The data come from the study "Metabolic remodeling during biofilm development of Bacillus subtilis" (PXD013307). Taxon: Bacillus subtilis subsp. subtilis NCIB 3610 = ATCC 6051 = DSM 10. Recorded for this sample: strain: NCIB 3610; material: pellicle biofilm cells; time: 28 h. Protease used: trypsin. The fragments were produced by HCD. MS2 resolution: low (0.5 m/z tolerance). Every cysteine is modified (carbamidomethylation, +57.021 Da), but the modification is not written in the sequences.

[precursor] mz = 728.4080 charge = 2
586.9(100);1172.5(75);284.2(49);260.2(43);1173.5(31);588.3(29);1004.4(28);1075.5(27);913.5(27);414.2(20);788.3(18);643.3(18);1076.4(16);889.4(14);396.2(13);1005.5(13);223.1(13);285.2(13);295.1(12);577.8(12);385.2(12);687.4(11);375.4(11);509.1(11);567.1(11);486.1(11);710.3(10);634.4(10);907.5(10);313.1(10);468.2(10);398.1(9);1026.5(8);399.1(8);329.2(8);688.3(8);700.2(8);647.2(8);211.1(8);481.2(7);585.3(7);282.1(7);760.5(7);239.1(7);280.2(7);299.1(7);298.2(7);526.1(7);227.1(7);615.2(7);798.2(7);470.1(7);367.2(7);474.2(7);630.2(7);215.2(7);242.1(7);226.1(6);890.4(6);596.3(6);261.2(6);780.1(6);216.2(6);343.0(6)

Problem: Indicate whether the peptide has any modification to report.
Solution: Negative.

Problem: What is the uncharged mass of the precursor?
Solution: 1454.801 Da, where the mass equals 2 times (m/z − 1.00728).

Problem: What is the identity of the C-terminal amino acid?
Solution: K = lysine.

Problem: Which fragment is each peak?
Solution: y2+ +IK at 260.2, y4+ +VD at 474.2, y5+ +N at 588.3, y6+ +V at 687.4, y7+ +T at 788.3, y8+ +T at 889.4, y9+ +D at 1004.4, y10+ +A at 1075.5, y11+ +P at 1172.5, y11++ at 586.9, y12++ +L at 643.3, b3+ +AVL at 284.2, b6+ +PAD at 567.1, y2-H2O+ at 242.1, y11-H2O++ at 577.8, y12-H2O++ at 634.4, y8+ isotope at 890.4, y9+ isotope at 1005.5, y10+ isotope at 1076.4, y11+ isotope at 1173.5

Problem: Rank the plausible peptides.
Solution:
1) AVLPADTTVNVDIK | 0.99

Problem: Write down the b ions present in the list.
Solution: b3 and b6.

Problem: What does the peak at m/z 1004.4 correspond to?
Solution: The peak at m/z 1004.4 belongs to y9+, i.e. the last 9 residues (DTTVNVDIK), charge 1+.

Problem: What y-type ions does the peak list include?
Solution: y2, y4, y5, y6, y7, y8, y9, y10, y11 and y12.